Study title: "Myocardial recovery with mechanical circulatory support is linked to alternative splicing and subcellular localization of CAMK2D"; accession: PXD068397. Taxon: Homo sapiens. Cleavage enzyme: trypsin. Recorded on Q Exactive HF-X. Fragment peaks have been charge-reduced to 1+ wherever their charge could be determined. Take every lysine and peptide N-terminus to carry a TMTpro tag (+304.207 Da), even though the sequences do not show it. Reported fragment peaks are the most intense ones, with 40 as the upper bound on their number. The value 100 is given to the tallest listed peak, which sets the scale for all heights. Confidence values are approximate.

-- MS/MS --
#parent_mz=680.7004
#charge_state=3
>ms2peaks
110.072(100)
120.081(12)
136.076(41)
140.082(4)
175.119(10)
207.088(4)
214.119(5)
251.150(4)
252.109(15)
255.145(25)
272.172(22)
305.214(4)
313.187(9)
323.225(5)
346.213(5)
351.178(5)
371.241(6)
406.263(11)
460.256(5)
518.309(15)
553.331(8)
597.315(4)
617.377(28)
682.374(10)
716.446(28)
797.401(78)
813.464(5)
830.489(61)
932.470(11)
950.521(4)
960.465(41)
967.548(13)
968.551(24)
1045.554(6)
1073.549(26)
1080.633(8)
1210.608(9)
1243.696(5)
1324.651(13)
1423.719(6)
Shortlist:
* TFEDYLHNVVFVPR - confident
Molecular formula: C90[13C]7H143N21[15N]2O25 | Precursor error: -0.4 ppm | Matched intensity: 94% | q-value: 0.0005 | Protein match: Insulin receptor (INSR, P06213) | Order taken from the database: none
What each peak is: 110.072 (Imm-H); 797.401 (b4); 830.489 (y7); 960.465 (b5); 136.076 (Imm-Y); 617.377 (y5); 716.446 (y6); 1073.549 (b6); 255.145 (y2-NH3); 272.172 (y2); 518.309 (y4); 252.109 (int. HN); 967.548 (y8); 1324.651 (b8); 120.081 (Imm-F); 932.470 (a5); 406.263 (b1); 175.119 (y1); 682.374 (b3); 313.187 (int. NVV); 1210.608 (b7); 1080.633 (y9); 553.331 (b2); 1045.554 (a6); 1423.719 (b9); 371.241 (y3); 460.256 (int. NVVF); 214.119 (int. NV); 351.178 (int. HNV); 1243.696 (y10); 813.464 (y7-NH3); 346.213 (int. VVF); 251.150 (int. LH); 305.214 (cleaved tag); 950.521 (y8-NH3)